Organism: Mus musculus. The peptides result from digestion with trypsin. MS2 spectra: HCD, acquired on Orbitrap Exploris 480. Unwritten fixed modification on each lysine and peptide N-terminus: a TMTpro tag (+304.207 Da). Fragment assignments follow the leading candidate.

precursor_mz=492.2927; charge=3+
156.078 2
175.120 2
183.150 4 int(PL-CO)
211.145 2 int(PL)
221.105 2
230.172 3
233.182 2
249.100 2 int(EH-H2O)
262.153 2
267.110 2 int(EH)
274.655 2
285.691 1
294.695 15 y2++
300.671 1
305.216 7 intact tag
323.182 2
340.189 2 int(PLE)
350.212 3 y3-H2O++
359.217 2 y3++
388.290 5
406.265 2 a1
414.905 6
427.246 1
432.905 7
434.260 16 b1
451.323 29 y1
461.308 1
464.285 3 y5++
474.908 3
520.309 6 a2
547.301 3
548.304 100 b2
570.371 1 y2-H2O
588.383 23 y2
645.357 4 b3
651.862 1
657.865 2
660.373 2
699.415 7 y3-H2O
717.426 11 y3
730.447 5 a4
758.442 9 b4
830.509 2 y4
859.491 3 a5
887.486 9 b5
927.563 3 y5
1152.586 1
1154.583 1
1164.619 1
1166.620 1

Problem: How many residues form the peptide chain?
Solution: Its length is 7 residues.

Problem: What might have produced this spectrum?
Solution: ENPLEHK [99%]